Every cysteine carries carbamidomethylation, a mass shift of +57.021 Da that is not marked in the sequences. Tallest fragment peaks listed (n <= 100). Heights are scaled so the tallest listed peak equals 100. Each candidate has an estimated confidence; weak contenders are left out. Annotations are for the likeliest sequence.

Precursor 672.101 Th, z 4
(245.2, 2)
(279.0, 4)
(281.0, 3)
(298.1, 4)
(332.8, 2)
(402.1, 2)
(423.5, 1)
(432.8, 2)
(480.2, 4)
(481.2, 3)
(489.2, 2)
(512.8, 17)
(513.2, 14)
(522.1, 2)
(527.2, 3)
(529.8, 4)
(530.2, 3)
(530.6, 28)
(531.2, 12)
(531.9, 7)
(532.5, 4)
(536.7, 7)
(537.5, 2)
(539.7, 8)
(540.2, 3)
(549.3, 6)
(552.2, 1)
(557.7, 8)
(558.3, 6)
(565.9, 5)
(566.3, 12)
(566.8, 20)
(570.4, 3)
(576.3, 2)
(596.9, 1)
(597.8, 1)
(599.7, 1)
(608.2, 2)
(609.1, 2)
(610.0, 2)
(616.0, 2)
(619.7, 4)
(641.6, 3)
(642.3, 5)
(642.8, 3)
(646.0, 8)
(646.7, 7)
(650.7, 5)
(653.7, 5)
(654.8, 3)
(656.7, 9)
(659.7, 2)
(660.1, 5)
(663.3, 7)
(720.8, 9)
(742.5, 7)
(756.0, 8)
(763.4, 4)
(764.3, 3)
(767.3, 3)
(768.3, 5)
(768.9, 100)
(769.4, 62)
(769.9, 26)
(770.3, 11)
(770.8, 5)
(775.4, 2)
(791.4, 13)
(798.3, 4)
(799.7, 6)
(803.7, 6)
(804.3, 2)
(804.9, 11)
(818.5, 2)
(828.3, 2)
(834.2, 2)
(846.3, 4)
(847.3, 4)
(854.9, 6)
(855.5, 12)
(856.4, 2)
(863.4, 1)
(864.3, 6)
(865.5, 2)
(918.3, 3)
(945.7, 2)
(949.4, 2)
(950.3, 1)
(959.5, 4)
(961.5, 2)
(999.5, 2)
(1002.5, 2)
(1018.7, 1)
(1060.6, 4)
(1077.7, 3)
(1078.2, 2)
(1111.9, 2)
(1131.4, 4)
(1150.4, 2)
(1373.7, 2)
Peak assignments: 768.9: y14^2, 513.2: y14^3, 804.9: y15^2, 720.8: y13^2, 539.7: b9^2, 663.3: y12^2, 864.3: b7, 854.9: y16^2, 959.5: b8-H2O, 763.4: b6, 279.0: b2, 576.3: y5-NH3
ID: MFQQEVTITAPNGLHTRPAAQ[Deamidated]FVK
Certainty: medium, 65%
Next best: MFQQEVTITAPN[Deamidated]GLHTRPAAQFVK [very low, 15%]
Protein match: Phosphocarrier protein HPr (ptsH, P0AA06) | Protein positions: 1-24 | Organism: Escherichia coli

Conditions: This one is from Escherichia coli. Sample details: material: cells. Digestion enzyme: trypsin. Measured on LTQ Orbitrap Elite. MS2 resolution: low (0.5 m/z tolerance).